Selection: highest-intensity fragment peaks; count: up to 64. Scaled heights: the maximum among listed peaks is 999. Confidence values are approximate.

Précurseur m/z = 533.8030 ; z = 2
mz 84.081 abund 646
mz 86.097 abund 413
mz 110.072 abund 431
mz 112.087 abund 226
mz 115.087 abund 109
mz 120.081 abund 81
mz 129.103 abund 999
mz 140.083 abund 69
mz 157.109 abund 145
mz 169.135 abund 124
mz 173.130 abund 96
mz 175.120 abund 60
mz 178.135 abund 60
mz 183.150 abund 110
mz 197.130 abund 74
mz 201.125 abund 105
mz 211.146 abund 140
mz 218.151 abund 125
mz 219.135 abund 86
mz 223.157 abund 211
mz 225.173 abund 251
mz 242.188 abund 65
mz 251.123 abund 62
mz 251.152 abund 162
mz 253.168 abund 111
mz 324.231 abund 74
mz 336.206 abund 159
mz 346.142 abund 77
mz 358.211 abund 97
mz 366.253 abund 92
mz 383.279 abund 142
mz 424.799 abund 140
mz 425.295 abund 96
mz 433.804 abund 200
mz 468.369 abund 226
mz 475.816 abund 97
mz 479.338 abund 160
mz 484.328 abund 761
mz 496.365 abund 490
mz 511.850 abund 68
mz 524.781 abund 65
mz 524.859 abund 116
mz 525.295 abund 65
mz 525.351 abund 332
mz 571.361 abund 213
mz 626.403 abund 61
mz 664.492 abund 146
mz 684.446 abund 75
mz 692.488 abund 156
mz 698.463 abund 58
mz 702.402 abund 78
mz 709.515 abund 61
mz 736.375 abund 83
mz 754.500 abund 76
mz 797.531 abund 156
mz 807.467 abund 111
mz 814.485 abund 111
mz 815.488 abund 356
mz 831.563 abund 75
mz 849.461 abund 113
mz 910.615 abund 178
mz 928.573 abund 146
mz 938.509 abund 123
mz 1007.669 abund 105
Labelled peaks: {"218.151": "y2", "807.467": "y7", "938.509": "y8", "736.375": "b6", "849.461": "b7", "201.125": "y2-NH3", "525.295": "p-NH3++", "84.081": "immonium K-NH3", "86.097": "immonium L/I", "120.081": "immonium F"}
Call: KMFESILKA [good, 90%]
Mods: none
Molecular formula: C49H83N11O13S
Theoretical neutral mass: 1065.5893 Da
Error: +2.1 ppm
Explained intensity: 17%
Bond coverage: 4 of 8
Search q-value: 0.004
Observed mass: 1065.591 Da
Stretches of unproven order: F3-I6, K8-A9

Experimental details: organism=Homo sapiens. Recorded for this sample: run type: fraction series; strain: SK-N-MC expressing HLA-A*02:01; material: cells; health: Ewing sarcoma; treatment: interferon gamma; dose: 100 IU/mL; time: 24 h; extract: HLA class I peptides (bb7.2 immunoprecipitation); fraction: 2. Peptides analyzed as is, no protease digest. Peptides were fragmented with HCD and the spectra were recorded on Orbitrap Fusion.